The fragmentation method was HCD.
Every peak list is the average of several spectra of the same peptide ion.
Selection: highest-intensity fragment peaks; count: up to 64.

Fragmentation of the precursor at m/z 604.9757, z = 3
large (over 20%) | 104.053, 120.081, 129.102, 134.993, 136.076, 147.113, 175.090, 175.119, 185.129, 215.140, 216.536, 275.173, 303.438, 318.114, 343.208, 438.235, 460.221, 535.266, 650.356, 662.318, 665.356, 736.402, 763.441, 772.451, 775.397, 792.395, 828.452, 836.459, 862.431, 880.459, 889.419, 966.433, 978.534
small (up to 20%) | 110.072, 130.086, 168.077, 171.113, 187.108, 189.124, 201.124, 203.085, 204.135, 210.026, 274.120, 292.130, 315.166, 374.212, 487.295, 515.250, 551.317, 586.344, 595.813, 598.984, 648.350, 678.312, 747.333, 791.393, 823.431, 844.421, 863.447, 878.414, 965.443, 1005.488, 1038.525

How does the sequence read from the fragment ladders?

Precursor at m/z 604.9757 and 3+, hence neutral mass 1811.905 Da.

The y series is read from the C-terminus and starts from water plus a proton (19.018):
y1 147.113: +128.095 = K
y2 204.135: +57.022 = G
y3 275.173: +71.038 = A
y4 438.235: +163.062 = Y
y5 551.317: +113.082 = L/I
y6 665.356: +114.039 = N
y7 736.402: +71.046 = A
y8 823.431: +87.029 = S
y9 880.459: +57.028 = G
y11 1038.525: +158.066 = a mass that would fit A + S, or G + T
What remains between the final y ion and the whole peptide (MH+)? 774.39 = an unassigned stretch

Reading the b ions from the N-terminus, with a proton (1.007) as the start:
b? 515.250: +514.243 = an unassigned stretch
b? 662.318: +147.068 = F
b? 775.397: +113.079 = L/I
b? 862.431: +87.034 = S

Given the precursor mass, the b ion at 862.431 and the y ion at 880.459 break bonds that are 71.03 apart: A

That gives <gap 514.243>FLSAGSANLYAGK; these steps do not settle the rest. Any L could be I.

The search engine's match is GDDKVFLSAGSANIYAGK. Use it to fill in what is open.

514.243 = GDDKV (calculated 514.239)
Peptide mass: 1811.905 Da (calculated).

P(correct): 0.99
Ion assignments:
120.081 immonium F
136.076 immonium Y
129.102 y1-H2O+
880.459 y9+
438.235 y4+
662.318 b6+
775.397 b7+
275.173 y3+
147.113 y1+
736.402 y7+
763.441 y15++
665.356 y6+
862.431 b8+
201.124 int(LS)
187.108 y2-NH3+
823.431 y8+
292.130 int(YAG)
551.317 y5+
204.135 y2+
1038.525 y11+
515.250 b5+
130.086 y1-NH3+
598.984 prec-H2O+++
844.421 b8-H2O+
863.447 y9-NH3+
648.350 y6-NH3+